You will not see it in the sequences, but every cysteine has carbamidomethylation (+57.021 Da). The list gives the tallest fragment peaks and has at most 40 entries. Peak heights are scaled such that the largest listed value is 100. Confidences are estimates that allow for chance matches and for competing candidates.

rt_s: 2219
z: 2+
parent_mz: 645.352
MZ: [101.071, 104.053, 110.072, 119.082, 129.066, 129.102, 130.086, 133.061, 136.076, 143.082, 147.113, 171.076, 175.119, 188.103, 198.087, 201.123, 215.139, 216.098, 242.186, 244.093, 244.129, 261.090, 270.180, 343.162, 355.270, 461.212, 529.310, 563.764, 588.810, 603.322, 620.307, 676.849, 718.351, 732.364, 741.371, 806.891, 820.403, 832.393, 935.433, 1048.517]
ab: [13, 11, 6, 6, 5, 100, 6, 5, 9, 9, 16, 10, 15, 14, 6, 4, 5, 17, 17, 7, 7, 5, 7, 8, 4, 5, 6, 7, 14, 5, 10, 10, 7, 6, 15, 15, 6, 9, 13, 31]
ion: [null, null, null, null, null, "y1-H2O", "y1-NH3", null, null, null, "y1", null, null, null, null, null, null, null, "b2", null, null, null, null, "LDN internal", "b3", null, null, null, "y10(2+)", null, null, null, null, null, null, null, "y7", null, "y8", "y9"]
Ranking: {"LKLDNDETTLK": "99%"}
Mods: none | Elemental formula: C55H96N14O21 | Calculated monoisotopic mass: 1288.6874 Da | Backbone bonds with an ion: 5 of 10 | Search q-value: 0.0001 | Protein match: Ankyrin repeat protein 1 (GL50803_0014859, A8B5K6) | Residues: 314-324 | Taxon: Giardia intestinalis | Observed mass: 1288.689 Da | Stretches of unproven order: N5-L10

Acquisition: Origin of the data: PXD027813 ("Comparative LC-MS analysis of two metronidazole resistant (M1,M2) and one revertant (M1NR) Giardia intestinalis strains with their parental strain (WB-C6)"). Source organism: Giardia lamblia ATCC 50803. enzyme=trypsin. Mass spectrometer Q Exactive Plus, fragmentation HCD.